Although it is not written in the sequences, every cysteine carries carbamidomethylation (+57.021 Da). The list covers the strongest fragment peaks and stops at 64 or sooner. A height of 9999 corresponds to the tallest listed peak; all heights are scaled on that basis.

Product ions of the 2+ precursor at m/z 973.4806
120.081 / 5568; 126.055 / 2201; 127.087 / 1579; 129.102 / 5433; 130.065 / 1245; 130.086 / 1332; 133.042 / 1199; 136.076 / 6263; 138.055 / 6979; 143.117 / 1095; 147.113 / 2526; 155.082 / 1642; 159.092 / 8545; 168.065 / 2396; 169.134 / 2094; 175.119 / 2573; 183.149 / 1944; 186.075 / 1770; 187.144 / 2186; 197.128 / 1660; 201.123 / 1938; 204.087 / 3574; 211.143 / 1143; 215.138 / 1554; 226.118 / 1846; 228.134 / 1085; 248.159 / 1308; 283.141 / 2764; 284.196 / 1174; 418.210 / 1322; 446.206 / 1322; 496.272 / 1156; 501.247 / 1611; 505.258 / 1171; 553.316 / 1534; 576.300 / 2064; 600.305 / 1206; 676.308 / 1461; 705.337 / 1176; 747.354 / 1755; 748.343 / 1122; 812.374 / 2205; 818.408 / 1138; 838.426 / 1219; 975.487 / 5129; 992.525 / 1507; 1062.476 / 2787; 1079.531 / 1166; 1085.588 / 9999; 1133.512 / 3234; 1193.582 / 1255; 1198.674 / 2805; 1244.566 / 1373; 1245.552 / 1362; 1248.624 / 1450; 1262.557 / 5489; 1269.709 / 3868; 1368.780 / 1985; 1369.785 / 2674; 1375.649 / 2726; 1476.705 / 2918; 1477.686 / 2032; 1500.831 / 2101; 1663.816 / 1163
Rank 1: LGIWTIEASYSNDFTTK [confident, 99%]
PTMs: none; Formula: C89H132N20O29; Theoretical neutral mass: 1944.9469 Da; Error: -0.1 ppm; Backbone bonds with an ion: 10 of 16; Stretches of unproven order: L1-I3, S9-Y10, S11-D13, F14-T15
Labelled peaks:
120.081 / 5568 imm(F); 126.055 / 2201 ?; 127.087 / 1579 ?; 129.102 / 5433 y1-H2O; 130.065 / 1245 ?; 130.086 / 1332 y1-NH3; 133.042 / 1199 ?; 136.076 / 6263 imm(Y); 138.055 / 6979 ?; 143.117 / 1095 a2; 147.113 / 2526 y1; 155.082 / 1642 ?; 159.092 / 8545 imm(W); 168.065 / 2396 ?; 169.134 / 2094 ?; 175.119 / 2573 ?; 183.149 / 1944 ?; 186.075 / 1770 ?; 187.144 / 2186 ?; 197.128 / 1660 ?; 201.123 / 1938 ?; 204.087 / 3574 ?; 211.143 / 1143 ?; 215.138 / 1554 ?; 226.118 / 1846 ?; 228.134 / 1085 ?; 248.159 / 1308 y2; 283.141 / 2764 ?; 284.196 / 1174 b3; 418.210 / 1322 ?; 446.206 / 1322 ?; 496.272 / 1156 y4; 501.247 / 1611 ?; 505.258 / 1171 ?; 553.316 / 1534 b5-H2O; 576.300 / 2064 ?; 600.305 / 1206 ?; 676.308 / 1461 ?; 705.337 / 1176 ?; 747.354 / 1755 ?; 748.343 / 1122 ?; 812.374 / 2205 y7; 818.408 / 1138 ?; 838.426 / 1219 ?; 975.487 / 5129 ?; 992.525 / 1507 ?; 1062.476 / 2787 y9; 1079.531 / 1166 ?; 1085.588 / 9999 ?; 1133.512 / 3234 y10; 1193.582 / 1255 ?; 1198.674 / 2805 ?; 1244.566 / 1373 y11-H2O; 1245.552 / 1362 y11-NH3; 1248.624 / 1450 ?; 1262.557 / 5489 y11; 1269.709 / 3868 ?; 1368.780 / 1985 ?; 1369.785 / 2674 ?; 1375.649 / 2726 y12; 1476.705 / 2918 y13; 1477.686 / 2032 ?; 1500.831 / 2101 ?; 1663.816 / 1163 ?

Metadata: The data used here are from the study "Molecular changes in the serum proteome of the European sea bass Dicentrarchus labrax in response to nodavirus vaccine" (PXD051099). Origin (species): Dicentrarchus labrax. The sample: material: blood serum. Digestion was done with trypsin. Mass spectrometer: Orbitrap Exploris 480.